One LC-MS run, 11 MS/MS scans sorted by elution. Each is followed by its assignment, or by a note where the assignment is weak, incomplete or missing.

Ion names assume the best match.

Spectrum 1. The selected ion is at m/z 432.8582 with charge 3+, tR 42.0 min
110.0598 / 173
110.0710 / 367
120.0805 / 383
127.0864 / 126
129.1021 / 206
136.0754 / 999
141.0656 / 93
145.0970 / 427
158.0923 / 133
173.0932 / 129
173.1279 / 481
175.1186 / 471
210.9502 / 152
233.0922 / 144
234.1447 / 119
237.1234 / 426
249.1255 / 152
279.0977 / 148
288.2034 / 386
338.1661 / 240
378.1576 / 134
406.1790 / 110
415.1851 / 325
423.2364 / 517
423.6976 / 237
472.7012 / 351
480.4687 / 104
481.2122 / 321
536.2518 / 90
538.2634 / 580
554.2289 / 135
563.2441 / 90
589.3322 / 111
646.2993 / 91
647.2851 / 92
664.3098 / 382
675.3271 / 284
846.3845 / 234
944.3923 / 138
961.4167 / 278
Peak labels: immonium Y 136.0754, y4 538.2634, y3 423.2364, y1 175.1186, a2 145.0970, immonium F 120.0805, immonium H 110.0710, y8-NH3++ 472.7012, y7-NH3++ 415.1851, y8++ 481.2122, y5 675.3271, y8 961.4167, y5++ 338.1661, y7++ 423.6976, y7 846.3845, int. TF 249.1255, int. YD 279.0977, y8-NH3 944.3923, y9-NH3++ 554.2289, y1-NH3 158.0923, b2 173.0932
What it could be:
  ATYDGNHDTFR | very high
Matched intensity: 66%

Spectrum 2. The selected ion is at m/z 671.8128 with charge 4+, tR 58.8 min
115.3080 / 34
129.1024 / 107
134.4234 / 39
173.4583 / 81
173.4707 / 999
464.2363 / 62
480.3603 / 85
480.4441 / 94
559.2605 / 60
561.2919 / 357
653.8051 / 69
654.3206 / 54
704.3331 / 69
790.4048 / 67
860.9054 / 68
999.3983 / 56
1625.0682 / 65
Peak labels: y5 561.2919, b2++ 129.1024, b12++ 704.3331, b11++ 653.8051, y7 790.4048, y4 464.2363, b9-NH3++ 559.2605
What it could be:
  KKPFM[Oxidation]LDEEGDTQTEETQPSETK | high
Matched intensity: 33%

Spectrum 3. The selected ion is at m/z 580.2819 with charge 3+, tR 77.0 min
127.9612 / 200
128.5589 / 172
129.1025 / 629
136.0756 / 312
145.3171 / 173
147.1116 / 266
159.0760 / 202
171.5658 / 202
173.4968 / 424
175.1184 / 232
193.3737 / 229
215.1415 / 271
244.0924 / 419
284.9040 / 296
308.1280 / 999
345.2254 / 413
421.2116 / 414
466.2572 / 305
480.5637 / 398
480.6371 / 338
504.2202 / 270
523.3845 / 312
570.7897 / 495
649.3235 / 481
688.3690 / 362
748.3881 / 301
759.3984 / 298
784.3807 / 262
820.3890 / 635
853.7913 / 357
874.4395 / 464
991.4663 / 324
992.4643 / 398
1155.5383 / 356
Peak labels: y2 308.1280, y13++ 820.3890, y1-H2O 129.1025, y5 649.3235, y3 421.2116, b8 isotope 992.4643, b8 991.4663, immonium Y 136.0756, y6 748.3881, y1 147.1116
What it could be:
  VNENKYENVDLLC[Carboxymethyl]K | high
Matched intensity: 39%

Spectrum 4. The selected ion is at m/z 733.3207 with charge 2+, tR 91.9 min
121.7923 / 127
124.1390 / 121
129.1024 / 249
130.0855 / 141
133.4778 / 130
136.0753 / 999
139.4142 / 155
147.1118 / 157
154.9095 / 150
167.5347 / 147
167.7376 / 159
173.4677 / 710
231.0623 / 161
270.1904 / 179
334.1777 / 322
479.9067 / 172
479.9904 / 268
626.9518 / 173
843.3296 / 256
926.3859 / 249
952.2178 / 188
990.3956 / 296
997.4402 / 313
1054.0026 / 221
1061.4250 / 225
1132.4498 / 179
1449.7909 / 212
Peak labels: immonium Y 136.0753, b3 334.1777, y8 990.3956, y7 843.3296, y1-H2O 129.1024, y9 1061.4250, y10 1132.4498, y1 147.1118, y1-NH3 130.0855
What it could be:
  GLYAAFDC[Carboxymethyl]TATM[Oxidation]K | high
Matched intensity: 42%

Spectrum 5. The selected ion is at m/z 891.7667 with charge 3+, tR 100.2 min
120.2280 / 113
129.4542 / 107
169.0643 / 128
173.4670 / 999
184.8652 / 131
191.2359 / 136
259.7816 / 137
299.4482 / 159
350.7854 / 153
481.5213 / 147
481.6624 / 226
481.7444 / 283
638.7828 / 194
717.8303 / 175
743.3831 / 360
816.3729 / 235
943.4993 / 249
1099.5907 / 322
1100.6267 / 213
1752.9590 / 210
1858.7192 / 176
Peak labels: y8 743.3831, y12 1099.5907, y10 943.4993, b14++ 816.3729
What it could be:
  NDPGHHIIEDM[Oxidation]WLGVTVASQGPAGR | low

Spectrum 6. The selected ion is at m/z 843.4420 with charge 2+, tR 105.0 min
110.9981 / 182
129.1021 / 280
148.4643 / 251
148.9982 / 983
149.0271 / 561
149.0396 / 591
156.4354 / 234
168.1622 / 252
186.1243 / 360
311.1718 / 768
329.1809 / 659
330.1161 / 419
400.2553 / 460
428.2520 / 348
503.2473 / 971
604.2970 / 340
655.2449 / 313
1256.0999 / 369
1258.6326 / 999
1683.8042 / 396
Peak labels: y12 1258.6326, y5 503.2473, b3-H2O 311.1718, b3 329.1809, a4 400.2553, b4 428.2520, y6 604.2970, y1-H2O 129.1021
What it could be:
  LTNVPAC[Carboxymethyl]VLITPGDSK | high
Matched intensity: 50%

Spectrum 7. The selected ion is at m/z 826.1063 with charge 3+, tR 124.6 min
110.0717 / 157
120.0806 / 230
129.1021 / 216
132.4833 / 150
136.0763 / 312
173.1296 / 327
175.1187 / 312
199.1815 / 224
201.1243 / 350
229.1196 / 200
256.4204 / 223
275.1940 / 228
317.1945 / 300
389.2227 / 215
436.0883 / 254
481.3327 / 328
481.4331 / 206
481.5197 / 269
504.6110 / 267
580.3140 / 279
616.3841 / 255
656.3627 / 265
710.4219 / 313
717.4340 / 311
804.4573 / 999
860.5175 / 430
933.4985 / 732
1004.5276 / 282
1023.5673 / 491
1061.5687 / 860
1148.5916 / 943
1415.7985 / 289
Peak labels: y8 804.4573, y12 1148.5916, y11 1061.5687, y9 933.4985, int. LS 201.1243, int. LS-CO 173.1296, b7 710.4219, y1 175.1187, y7 717.4340, y3 317.1945, y10 1004.5276, b6-NH3 580.3140, y6 616.3841, immonium F 120.0806, a2 199.1815
What it could be:
  IIQNGAIFQETLSGAESTSLVAAR | high
Matched intensity: 60%

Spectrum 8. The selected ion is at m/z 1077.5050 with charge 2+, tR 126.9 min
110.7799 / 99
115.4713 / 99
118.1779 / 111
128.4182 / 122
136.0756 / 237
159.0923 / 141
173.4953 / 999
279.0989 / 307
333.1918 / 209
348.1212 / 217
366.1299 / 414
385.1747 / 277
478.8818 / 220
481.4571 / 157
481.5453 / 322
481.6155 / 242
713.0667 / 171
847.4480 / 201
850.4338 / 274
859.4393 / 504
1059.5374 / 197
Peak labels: none
What it could be: no reliable match

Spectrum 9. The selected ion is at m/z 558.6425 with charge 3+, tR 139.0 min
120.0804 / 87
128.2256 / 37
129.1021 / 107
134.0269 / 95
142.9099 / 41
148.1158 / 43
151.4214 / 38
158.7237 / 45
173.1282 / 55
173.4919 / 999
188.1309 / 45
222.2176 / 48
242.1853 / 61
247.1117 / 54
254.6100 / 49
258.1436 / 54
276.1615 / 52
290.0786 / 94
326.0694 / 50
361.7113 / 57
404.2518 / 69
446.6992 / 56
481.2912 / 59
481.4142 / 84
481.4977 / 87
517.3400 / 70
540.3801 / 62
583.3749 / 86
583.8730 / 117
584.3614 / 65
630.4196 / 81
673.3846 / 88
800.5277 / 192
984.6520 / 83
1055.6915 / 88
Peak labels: y7 800.5277, y11-NH3++ 583.8730, y1-H2O 129.1021, y10 1055.6915, y11-H2O++ 583.3749, y9 984.6520, y5 630.4196, y4 517.3400, y3 404.2518, y2-H2O 258.1436, y2 276.1615
What it could be:
  ESLC[Carboxymethyl]QAALGLILKEK | high
Matched intensity: 29%

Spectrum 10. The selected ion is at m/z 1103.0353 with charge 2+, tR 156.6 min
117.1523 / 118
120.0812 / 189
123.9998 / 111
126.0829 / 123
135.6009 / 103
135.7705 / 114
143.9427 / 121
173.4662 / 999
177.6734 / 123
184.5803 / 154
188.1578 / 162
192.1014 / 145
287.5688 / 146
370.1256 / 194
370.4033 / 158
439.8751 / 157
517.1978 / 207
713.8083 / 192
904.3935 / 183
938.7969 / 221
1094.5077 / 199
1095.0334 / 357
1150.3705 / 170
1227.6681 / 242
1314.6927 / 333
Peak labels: y11 1314.6927, y10 1227.6681, b4 517.1978, precursor-NH3++ 1094.5077, b3 370.1256, immonium F 120.0812
What it could be:
  [Gln->pyro-Glu]-QEEFFNLSHC[Carboxymethyl]QLVTLISR | low

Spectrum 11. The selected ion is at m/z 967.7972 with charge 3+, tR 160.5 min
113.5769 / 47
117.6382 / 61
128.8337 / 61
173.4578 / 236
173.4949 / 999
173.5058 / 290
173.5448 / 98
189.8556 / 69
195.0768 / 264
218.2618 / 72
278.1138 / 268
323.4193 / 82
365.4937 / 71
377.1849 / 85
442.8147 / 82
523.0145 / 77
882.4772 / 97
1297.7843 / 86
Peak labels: b2 278.1138, y8 882.4772, b3 377.1849
What it could be:
  YNVYPTYDFAC[Carboxymethyl]PIVDSIEGVTHALR | low

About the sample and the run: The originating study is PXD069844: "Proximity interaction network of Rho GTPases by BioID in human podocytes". The sample originates from Homo sapiens. BioID proximity labelling in immortalized human podocytes with BirA-tagged RhoA, Rac1 and Cdc42 baits. Baits cover wild-type, nucleotide-free and constitutively active forms to map interactors of each nucleotide state. Recorded for this sample: material: immortalized podocytes, streptavidin pulldown. Proteolytic enzyme: trypsin. Mass spectrometer used: Orbitrap Fusion.